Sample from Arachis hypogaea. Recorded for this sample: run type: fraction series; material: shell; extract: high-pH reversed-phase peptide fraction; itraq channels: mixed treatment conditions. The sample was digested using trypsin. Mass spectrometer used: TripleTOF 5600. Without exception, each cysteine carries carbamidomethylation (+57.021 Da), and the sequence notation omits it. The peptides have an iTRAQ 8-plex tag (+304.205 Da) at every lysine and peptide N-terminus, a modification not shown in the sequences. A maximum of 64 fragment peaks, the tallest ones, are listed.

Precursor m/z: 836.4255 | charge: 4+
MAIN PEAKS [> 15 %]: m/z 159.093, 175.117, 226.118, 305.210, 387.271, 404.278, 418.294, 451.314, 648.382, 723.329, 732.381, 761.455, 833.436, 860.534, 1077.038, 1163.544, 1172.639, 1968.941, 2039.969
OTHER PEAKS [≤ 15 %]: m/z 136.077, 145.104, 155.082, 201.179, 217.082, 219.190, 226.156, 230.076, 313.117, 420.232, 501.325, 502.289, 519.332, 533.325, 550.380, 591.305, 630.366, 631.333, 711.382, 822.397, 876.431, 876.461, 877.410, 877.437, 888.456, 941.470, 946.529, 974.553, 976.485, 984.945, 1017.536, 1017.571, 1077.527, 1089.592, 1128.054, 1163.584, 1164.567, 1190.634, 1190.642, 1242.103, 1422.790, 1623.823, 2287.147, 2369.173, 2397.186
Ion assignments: 175.12 -> y1 +R, 387.27 -> y3 +VL, 502.29 -> y4 +D, 631.33 -> y5 +E, 732.38 -> y6 +T, 833.44 -> y7 +T, 946.53 -> y8 +L, 1017.57 -> y9 +A, 711.38 -> y12 2+ +RFT, 1623.82 -> y14 +SD, 941.47 -> y16 2+ +EE, 1968.94 -> y17 +S, 2039.97 -> y18 +A, 1077.04 -> y19 2+ +L, 2369.17 -> y21 +DT, 1242.10 -> y22 2+ +N, 418.29 -> b1 +I, 519.33 -> b2 +T, 648.38 -> b3 +E, 761.46 -> b4 +L, 860.53 -> b5 +V, 1089.59 -> b7 +ND, 1190.64 -> b8 +T, 1163.58 -> b18 2+, 2397.19 -> b19 +A, 976.49 -> y17-NH3 2+, 501.33 -> b2-H2O, 630.37 -> b3-H2O, 1172.64 -> b8-H2O, 217.08 -> int. DT, 230.08 -> int. ND, 305.21 -> tag ion
Interpretation: ITELVNDTLASEESDRFTALTTEDVLR [99%]
Mods: only the fixed ones; Calculated monoisotopic mass: 3341.7145 Da; Bonds covered: 21 of 26; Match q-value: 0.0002; Protein's organism: Arachis hypogaea; Measured neutral mass: 3341.673 Da